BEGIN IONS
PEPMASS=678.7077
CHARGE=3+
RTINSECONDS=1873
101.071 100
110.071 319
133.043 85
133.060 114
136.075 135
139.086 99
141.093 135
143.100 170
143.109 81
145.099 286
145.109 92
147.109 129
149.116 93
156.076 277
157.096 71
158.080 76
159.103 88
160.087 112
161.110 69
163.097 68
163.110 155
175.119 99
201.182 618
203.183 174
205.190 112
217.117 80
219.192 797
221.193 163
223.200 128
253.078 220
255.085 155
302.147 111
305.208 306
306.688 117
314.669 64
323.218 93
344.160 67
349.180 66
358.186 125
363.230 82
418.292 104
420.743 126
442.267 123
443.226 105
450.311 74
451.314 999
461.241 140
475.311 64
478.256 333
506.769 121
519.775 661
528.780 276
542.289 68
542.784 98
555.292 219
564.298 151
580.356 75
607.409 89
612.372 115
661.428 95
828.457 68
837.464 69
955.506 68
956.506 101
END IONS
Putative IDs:
1. [iTRAQ8plex]-HADSLQQLDN[Deamidated]GVK[iTRAQ8plex] [good, 95%]
Modifications: an iTRAQ 8-plex tag on the N-terminus, deamidation on N10 and an iTRAQ 8-plex tag on K13; Formula: C73[13C]14H144N24[15N]2O29; Theoretical neutral mass: 2033.1003 Da; Share of listed intensity explained: 21%; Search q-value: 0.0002; From protein: ubiquitinyl hydrolase 1 (C7M84_012369, A0A423SYU4); Residues whose order the peaks leave open: A2-D3, D9-N10, G11-V12
Peak annotations:
Q immonium: 101.071
H immonium: 110.071
b3²⁺: 314.669
b4-H2O²⁺: 349.180
b4²⁺: 358.186
b1: 442.267
y1: 451.314
b7²⁺: 542.784
y3: 607.409
b5: 828.457
y5: 837.464
b6: 956.506

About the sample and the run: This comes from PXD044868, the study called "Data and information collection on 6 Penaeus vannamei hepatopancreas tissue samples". The analysed material came from Penaeus vannamei. The peptides come from proteins digested with trypsin. Spectrometer: Q Exactive HF.